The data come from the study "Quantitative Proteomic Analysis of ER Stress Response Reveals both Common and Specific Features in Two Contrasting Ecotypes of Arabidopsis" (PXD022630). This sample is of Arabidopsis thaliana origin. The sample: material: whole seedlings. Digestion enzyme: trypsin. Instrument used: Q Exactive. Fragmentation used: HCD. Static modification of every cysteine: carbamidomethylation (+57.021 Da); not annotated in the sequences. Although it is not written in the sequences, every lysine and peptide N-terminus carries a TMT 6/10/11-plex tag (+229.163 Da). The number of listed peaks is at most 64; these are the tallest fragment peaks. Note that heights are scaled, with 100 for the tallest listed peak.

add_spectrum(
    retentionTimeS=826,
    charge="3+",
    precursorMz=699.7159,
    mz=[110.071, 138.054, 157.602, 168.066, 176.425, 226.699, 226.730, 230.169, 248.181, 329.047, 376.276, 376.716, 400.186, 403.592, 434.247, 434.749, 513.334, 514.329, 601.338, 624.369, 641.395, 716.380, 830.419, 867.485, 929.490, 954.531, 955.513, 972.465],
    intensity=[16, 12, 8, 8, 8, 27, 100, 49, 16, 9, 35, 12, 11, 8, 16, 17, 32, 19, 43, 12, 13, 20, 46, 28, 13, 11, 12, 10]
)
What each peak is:
376.28: y1+
513.33: y2+
641.40: y3+
867.49: y5+
434.25: y5++
954.53: y6+
716.38: b5+
830.42: b7+
929.49: b8+
624.37: y3-NH3+
376.72: y4-H2O++
110.07: imm(H)
230.17: tag ion
434.75: y5++ M+1
514.33: y2+ M+1
Match: VANSDGGVTLSPEQHK
Estimated confidence: near certain
Mods: only the fixed ones
Chemical formula: C84[13C]8H151N23[15N]2O30
Calculated mass: 2096.1268 Da
Precursor mass error: -0.4 ppm
Bond coverage: 8 of 15
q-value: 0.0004
Measured neutral mass: 2096.126 Da
Residues whose order the peaks leave open: V1-D5, T9-L10, P12-E13